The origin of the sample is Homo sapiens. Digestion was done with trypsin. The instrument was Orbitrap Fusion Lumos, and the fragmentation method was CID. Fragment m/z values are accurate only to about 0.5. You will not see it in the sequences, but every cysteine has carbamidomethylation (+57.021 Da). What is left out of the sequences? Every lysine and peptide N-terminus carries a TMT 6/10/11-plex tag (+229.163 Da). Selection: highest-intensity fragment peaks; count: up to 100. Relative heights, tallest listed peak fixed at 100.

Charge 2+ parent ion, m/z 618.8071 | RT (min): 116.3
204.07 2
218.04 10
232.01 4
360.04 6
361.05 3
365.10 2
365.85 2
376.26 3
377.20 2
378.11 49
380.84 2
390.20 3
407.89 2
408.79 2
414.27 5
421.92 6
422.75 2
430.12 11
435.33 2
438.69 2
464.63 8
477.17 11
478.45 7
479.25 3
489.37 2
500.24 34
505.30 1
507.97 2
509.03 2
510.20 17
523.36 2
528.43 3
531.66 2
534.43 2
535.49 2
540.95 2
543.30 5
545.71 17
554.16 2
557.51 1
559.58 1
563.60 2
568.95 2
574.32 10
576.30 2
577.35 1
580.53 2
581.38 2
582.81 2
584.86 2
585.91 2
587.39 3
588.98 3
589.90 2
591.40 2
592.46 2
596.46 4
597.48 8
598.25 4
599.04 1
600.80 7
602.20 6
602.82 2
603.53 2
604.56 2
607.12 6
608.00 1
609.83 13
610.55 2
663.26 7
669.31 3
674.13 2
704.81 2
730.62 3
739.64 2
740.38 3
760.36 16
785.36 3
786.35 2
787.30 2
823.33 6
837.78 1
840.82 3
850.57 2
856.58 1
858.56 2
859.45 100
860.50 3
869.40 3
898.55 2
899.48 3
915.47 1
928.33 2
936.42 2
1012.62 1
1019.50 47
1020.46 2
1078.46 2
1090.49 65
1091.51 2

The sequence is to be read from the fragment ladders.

In neutral form, the 2+ precursor at m/z 618.8071 has a mass of 1235.600 Da.

Stepping through the y ions from the C-terminus, beginning from water plus a proton (19.018):
y2 218.04: +199.02 = possibly A + Q
y3 378.11: +160.07 = C(+57.02)
y4 477.17: +99.06 = V
y5 663.26: +186.09 = W
y6 823.33: +160.07 = C(+57.02)
From: last y ion; to: whole peptide (MH+); difference: 413.28 = possibly A + L/I, or P + S, after taking off the terminal +229.16

The b ladder begins at 1.007 (a proton) and is read from the N-terminus:
b2 414.27: +413.26 = possibly A + L/I, or P + S, after taking off the terminal +229.16
b3 574.32: +160.05 = C(+57.02)
b4 760.36: +186.04 = W
b5 859.45: +99.09 = V
b6 1019.50: +160.05 = C(+57.02)
b7 1090.49: +70.99 = A
Final b -> MH+ less water: 128.11 = Q

The steps fix [413.26 Da]CWVCAQ, where a mass stands for residues that they leave open.

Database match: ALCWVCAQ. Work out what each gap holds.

413.26: (+229.16)-AL, 413.284 by calculation
Total: 1235.599 Da calculated, 1235.600 Da from the precursor.

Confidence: almost certain, 99%
Peak identities: {"859.45": "b5", "1090.49": "b7", "378.11": "y3", "1019.50": "b6", "760.36": "b4", "609.83": "parent-H2O++", "477.17": "y4", "574.32": "b3", "218.04": "y2", "663.26": "y5", "360.04": "y3-H2O", "823.33": "y6", "414.27": "b2", "860.50": "b5 isotope", "1020.46": "b6 isotope", "1091.51": "b7 isotope"}